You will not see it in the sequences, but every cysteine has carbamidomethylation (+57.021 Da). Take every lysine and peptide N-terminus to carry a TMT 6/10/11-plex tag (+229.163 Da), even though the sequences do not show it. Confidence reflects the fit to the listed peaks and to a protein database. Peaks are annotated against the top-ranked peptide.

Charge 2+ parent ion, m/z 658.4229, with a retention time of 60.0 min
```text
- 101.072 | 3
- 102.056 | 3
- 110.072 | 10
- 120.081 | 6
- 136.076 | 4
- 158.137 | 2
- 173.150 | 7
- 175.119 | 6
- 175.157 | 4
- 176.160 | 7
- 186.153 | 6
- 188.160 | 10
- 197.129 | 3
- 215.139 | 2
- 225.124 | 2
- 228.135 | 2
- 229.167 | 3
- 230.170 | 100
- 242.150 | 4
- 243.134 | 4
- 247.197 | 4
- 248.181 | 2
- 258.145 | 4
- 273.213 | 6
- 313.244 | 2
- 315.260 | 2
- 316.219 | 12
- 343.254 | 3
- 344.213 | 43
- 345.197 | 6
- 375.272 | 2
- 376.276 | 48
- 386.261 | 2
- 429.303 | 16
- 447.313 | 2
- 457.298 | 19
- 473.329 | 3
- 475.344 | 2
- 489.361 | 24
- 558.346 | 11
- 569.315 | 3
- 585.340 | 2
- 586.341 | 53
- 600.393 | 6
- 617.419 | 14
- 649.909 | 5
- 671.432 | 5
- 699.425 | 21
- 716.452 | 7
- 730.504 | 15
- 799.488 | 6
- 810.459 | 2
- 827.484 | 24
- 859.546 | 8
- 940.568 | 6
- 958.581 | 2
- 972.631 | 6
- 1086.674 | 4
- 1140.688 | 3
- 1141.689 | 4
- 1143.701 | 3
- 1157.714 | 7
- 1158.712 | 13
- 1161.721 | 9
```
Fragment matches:
- 376.28: y1+ +K
- 489.36: y2+ +L
- 617.42: y3+ +Q
- 730.50: y4+ +L
- 859.55: y5+ +E
- 972.63: y6+ +L
- 344.21: b1+ +N
- 457.30: b2+ +L
- 586.34: b3+ +E
- 699.43: b4+ +L
- 827.48: b5+ +Q
- 940.57: b6+ +L
- 600.39: y3-NH3+
- 569.32: b3-NH3+
- 810.46: b5-NH3+
- 316.22: a1+
- 429.30: a2+
- 558.35: a3+
- 671.43: a4+
- 799.49: a5+
- 649.91: p-NH3++
- 215.14: int(LE-CO)
- 225.12: int(LE-H2O)
- 242.15: int(LQ)
- 243.13: int(LE)
- 101.07: Q immonium
- 102.06: E immonium
- 230.17: tag ion
ID: NLELQLK
Estimated confidence: 0.99
Other contenders: none close
Modified residues: only the fixed ones
Molecular formula: C54[13C]8H108N12[15N]2O16
Monoisotopic mass: 1314.8277 Da
Precursor mass error: +2.7 ppm
Explained intensity: 74%
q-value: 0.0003
From protein: CAP-Gly domain-containing linker protein 1 (Clip1, Q922J3)
Species: Mus musculus
Residues whose order the peaks leave open: none

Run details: Sample source (organism): Mus musculus. Sample details: material: skeletal muscle. Protease: trypsin. Acquired on Q Exactive HF.